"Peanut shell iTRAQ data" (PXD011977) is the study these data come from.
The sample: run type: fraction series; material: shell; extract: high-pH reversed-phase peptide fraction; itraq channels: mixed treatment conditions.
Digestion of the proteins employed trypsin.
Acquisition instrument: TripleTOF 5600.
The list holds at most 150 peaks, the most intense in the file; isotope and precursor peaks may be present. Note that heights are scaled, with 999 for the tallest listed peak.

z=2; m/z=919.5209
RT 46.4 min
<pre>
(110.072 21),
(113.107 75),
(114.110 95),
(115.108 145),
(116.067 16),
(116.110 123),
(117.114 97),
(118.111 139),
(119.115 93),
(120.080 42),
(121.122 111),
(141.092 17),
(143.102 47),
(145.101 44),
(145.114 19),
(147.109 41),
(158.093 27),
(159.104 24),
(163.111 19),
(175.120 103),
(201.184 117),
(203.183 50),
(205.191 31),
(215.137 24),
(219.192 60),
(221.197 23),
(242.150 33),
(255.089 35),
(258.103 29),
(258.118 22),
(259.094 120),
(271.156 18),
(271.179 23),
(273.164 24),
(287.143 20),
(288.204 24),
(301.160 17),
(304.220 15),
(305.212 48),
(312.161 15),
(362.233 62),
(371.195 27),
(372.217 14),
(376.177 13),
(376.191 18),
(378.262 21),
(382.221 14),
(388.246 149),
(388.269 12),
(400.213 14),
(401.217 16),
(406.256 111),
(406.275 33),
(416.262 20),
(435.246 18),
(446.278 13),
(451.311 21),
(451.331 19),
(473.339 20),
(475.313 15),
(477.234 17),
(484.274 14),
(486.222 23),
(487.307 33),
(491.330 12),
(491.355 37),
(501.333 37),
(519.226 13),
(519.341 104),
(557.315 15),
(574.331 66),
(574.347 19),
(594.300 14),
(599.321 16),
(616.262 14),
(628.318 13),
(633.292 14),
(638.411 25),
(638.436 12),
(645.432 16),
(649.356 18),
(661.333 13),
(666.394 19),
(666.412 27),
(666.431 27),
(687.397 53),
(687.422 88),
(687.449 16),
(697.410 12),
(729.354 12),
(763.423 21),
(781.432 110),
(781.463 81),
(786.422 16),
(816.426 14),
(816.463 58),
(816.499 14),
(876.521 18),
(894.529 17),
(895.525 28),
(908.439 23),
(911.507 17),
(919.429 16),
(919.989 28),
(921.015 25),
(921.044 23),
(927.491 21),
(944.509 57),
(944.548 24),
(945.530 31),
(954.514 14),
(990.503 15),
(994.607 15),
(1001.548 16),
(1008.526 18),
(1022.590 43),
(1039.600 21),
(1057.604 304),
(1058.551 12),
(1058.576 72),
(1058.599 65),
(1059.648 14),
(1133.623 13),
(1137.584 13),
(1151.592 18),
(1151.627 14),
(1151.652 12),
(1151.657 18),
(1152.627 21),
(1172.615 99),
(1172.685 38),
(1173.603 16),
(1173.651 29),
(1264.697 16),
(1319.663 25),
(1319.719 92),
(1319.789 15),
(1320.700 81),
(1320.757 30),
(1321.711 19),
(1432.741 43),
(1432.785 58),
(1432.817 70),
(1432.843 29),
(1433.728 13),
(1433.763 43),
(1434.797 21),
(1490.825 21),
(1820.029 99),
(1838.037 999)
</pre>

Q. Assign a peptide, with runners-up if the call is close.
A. (+304.21)-TLFDLQEISAQIR 99%

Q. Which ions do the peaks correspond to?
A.
- 175.120: y1
- 288.204: y2
- 416.262: y3
- 487.307: y4
- 574.331: y5
- 687.422: y6
- 816.463: y7
- 944.509: y8
- 1057.604: y9
- 1172.615: y10
- 1319.719: y11
- 1432.785: y12
- 406.256: b1
- 519.341: b2
- 666.412: b3
- 781.432: b4
- 894.529: b5
- 1022.590: b6
- 1151.627: b7
- 1264.697: b8
- 158.093: y1-NH3
- 271.179: y2-NH3
- 557.315: y5-NH3
- 400.213: y7-NH3 2+
- 927.491: y8-NH3
- 1039.600: y9-H2O
- 501.333: b2-H2O
- 763.423: b4-H2O
- 876.521: b5-H2O
- 1133.623: b7-H2O
- 378.262: a1
- 491.355: a2
- 638.411: a3
- 1838.037: prec
- 371.195: int(LQE)
- 376.191: int(LFD)
- 486.222: int(DLQE)
- 305.212: whole tag
- 113.107: reporter ion
- 114.110: reporter ion
- 115.108: reporter ion
- 116.110: reporter ion
- 117.114: reporter ion
- 118.111: reporter ion
- 119.115: reporter ion
- 121.122: reporter ion
- 1058.599: y9 isotope

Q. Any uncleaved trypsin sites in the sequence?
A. None present.

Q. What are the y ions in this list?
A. y1, y2, y3, y4, y5, y6, y7, y8, y9, y10, y11 and y12.

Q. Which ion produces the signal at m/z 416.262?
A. The peak at m/z 416.262 is y3: the last 3 residues (QIR), charge 1+.

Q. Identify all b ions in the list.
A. b1, b2, b3, b4, b5, b6, b7 and b8.